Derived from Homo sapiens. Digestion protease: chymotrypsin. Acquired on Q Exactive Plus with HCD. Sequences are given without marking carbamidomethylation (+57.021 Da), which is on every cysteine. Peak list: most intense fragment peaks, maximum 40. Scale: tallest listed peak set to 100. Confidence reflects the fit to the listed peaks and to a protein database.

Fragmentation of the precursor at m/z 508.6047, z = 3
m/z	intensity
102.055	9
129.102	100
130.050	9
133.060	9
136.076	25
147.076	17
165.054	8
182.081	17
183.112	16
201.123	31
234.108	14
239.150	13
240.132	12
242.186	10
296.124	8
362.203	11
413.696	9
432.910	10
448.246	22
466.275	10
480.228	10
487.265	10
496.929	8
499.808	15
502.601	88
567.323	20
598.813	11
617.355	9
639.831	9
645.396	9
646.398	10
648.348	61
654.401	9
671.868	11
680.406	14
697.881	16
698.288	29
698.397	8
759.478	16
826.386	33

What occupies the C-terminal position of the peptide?
Tyrosine (Y)

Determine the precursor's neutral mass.
From (m/z − 1.00728) × 3 we get 1522.792 Da.

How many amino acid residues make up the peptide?
It contains 12 residues.

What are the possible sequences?
EVVRTIKERACY
Est. probability: 99%
Lower-ranked matches: n/a

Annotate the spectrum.
  102.055 a1+
  136.076 imm Y
  182.081 y1+
  201.123 a2+
  242.186 int. IK
  413.696 y6++
  466.275 b4-H2O+
  502.601 precursor-H2O+++
  567.323 b5-H2O+
  598.813 y9++
  639.831 y10-NH3++
  648.348 y10++
  671.868 b11++
  680.406 b6-H2O+
  697.881 y11++
  698.288 y5+
  826.386 y6+

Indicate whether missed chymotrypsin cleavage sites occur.
It has none.

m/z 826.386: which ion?
What appears at m/z 826.386 is y6+, namely the last 6 residues (KERACY), charge 1+.

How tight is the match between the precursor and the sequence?
The mass error is -0.2 ppm, as the calculated m/z is 508.6048.